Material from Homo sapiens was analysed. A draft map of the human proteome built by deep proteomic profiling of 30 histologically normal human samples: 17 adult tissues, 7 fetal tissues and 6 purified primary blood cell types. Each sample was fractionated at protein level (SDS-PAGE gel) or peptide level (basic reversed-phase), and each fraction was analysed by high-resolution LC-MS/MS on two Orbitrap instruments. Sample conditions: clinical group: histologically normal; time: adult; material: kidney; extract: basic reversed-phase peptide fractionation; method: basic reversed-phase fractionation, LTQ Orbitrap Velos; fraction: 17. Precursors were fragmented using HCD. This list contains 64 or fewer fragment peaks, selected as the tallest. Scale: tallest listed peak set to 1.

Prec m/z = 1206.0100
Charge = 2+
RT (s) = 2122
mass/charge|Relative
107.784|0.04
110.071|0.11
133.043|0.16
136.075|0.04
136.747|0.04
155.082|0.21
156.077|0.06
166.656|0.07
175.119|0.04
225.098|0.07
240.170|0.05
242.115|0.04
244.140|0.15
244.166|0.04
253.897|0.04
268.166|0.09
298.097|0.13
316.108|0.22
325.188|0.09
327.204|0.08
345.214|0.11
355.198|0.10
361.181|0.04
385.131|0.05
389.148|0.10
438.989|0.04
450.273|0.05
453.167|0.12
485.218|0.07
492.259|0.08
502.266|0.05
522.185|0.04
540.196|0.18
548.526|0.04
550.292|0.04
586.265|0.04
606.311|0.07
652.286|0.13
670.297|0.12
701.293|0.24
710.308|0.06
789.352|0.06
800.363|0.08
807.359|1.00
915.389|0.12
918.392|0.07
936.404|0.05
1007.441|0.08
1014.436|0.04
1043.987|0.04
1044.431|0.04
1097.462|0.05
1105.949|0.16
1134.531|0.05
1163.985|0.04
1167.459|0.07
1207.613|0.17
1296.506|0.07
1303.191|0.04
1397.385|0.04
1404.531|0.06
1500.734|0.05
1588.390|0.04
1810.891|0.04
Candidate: LSPGLGC(cam)TDVDEC(cam)AEPGLSHC(cam)H, probability 98%
Calculated monoisotopic mass: 2409.9988 Da
Share of listed intensity explained: 63%
Taxon: Homo sapiens
Residues whose order the peaks leave open: L1-S2, P3-G4, L5-D11, G17-L18
Identified fragments: 807.36 [y_7], 316.11 [y_2], 155.08 [int. PG], 540.20 [y_4], 133.04 [imm(C(cam))], 1105.95 [y_20++], 652.29 [int. PGLSHC(cam)], 298.10 [y_2-H2O], 453.17 [y_3], 110.07 [imm(H)], 355.20 [b_4], 268.17 [int. PGL], 325.19 [int. PGLG], 1007.44 [y_9], 492.26 [int. PGLSH], 327.20 [a_4], 1167.46 [y_10], 225.10 [int. SH], 485.22 [int. PGLGC(cam)], 918.39 [y_8-H2O], 1296.51 [y_11], 789.35 [y_7-H2O], 710.31 [y_6], 156.08 [y_1], 385.13 [int. SHC(cam)], 450.27 [b_5-H2O], 936.40 [y_8], 522.19 [y_4-H2O], 586.27 [int. PGLGC(cam)T], 242.12 [int. SPG]